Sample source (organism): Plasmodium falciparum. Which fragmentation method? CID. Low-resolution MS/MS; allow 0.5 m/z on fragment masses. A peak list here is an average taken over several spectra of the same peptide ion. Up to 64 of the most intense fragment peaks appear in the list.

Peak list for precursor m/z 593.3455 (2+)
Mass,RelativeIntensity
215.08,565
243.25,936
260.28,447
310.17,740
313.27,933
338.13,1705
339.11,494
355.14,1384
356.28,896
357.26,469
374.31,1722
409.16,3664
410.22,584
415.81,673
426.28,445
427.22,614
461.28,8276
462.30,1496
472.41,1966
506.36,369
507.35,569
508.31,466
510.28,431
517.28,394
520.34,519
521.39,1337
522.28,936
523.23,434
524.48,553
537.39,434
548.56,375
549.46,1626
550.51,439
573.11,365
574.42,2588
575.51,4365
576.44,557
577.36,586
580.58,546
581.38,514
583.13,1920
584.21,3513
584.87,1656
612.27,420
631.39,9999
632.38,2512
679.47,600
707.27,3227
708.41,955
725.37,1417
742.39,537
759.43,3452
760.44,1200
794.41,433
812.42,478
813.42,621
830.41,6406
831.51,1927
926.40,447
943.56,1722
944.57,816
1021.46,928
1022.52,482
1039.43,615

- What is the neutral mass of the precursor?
  1184.676 Da, which is the difference m/z − 1.00728 multiplied by 2.

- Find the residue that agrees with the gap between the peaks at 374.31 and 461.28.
  The separation is 86.97, consistent with serine (S) at residue mass 87.03.

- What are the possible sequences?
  {"ELIAQGISNLK": 0.99}

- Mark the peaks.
  m/z 260.28: y2
m/z 374.31: y3
m/z 461.28: y4
m/z 574.42: y5
m/z 631.39: y6
m/z 759.43: y7
m/z 830.41: y8
m/z 415.81: y8²⁺
m/z 943.56: y9
m/z 472.41: y9²⁺
m/z 427.22: b4
m/z 612.27: b6
m/z 725.37: b7
m/z 926.40: b9
m/z 742.39: y7-NH3
m/z 813.42: y8-NH3
m/z 338.13: b3-H2O
m/z 409.16: b4-H2O
m/z 537.39: b5-H2O
m/z 794.41: b8-H2O
m/z 215.08: a2
m/z 243.25: b2 or y2-NH3
m/z 584.21: prec-H2O²⁺
m/z 462.30: y4 iso1
m/z 632.38: y6 iso1
m/z 760.44: y7 iso1
m/z 831.51: y8 iso1
m/z 944.57: y9 iso1